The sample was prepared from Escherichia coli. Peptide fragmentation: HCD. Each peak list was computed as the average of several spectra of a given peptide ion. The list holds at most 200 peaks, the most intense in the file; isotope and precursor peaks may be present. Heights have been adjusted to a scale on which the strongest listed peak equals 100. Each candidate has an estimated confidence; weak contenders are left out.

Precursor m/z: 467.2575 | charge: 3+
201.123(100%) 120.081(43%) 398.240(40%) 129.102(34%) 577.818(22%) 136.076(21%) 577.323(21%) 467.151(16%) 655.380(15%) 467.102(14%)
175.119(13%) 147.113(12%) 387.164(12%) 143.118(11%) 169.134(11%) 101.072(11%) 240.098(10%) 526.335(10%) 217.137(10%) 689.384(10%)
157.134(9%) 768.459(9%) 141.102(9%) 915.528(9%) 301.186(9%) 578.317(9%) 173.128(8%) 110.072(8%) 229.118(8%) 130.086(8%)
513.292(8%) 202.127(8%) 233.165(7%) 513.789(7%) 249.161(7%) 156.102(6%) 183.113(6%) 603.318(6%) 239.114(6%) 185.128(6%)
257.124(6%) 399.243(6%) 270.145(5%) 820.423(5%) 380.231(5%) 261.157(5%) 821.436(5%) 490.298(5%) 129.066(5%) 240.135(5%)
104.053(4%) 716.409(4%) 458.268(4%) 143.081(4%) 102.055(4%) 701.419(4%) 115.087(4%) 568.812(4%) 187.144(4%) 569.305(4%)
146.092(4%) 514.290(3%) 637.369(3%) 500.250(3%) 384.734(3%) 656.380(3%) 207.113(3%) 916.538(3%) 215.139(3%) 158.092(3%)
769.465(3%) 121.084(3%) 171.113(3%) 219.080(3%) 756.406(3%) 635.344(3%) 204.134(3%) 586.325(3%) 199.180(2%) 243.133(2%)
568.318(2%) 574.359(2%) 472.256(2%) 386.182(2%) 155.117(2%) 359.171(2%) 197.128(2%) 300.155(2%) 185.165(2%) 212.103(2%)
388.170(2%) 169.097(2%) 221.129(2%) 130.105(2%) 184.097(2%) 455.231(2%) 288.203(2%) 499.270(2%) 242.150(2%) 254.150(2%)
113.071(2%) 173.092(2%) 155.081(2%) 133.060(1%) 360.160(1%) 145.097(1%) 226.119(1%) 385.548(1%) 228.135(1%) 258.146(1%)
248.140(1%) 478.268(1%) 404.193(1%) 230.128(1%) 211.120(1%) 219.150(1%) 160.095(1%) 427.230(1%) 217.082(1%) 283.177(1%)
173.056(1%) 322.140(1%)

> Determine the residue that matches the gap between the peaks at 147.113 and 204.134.
With a residue mass of 57.021, glycine (G) matches the gap of 57.021.

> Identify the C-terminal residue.
Lysine [K].

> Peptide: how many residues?
Its length is 12 residues.

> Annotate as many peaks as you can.
| m/z | ion |
|---|---|
| 147.11 | y1 |
| 204.13 | y2 |
| 301.19 | y3 |
| 398.24 | y4 |
| 526.34 | y5 |
| 655.38 | y6 |
| 768.46 | y7 |
| 384.73 | y7²⁺ |
| 915.53 | y8 |
| 458.27 | y8²⁺ |
| 586.33 | y10²⁺ |
| 229.12 | b2 |
| 129.10 | y1-H2O |
| 130.09 | y1-NH3 |
| 283.18 | y3-H2O |
| 380.23 | y4-H2O |
| 637.37 | y6-H2O |
| 513.29 | y9-H2O²⁺ |
| 577.32 | y10-H2O²⁺ |
| 577.82 | y10-NH3²⁺ |
| 201.12 | a2 |
| 155.08 | int. PG |
| 215.14 | int. IE-CO |
| 233.17 | int. FI-CO |
| 240.14 | int. EK-H2O |
| 242.15 | int. IQ |
| 243.13 | int. IE |
| 257.12 | int. QQ |
| 258.15 | int. EK |
| 261.16 | int. FI |
| 404.19 | int. QQF |
| 101.07 | immonium Q |
| 102.06 | immonium E |
| 120.08 | immonium F |
| 121.08 | immonium F M+1 |
| 130.11 | y1-H2O M+1 |
| 202.13 | a2 M+1 |
| 399.24 | y4 M+1 |
| 513.79 | y9-H2O²⁺ M+1 |
| 514.29 | y9-H2O²⁺ M+2 |
| 578.32 | y10-NH3²⁺ M+1 |
| 656.38 | y6 M+1 |
| 769.47 | y7 M+1 |
| 916.54 | y8 M+1 |

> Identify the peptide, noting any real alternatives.
1) DIQQFIEKPPGK (prob. 99%)

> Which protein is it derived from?
Uncharacterized protein YjjU (yjjU, P39407), residues 248 to 259.

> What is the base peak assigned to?
At m/z 201.123 the ion is a2, which denotes the first 2 residues (DI), charge 1+, minus CO.

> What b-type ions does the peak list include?
b2.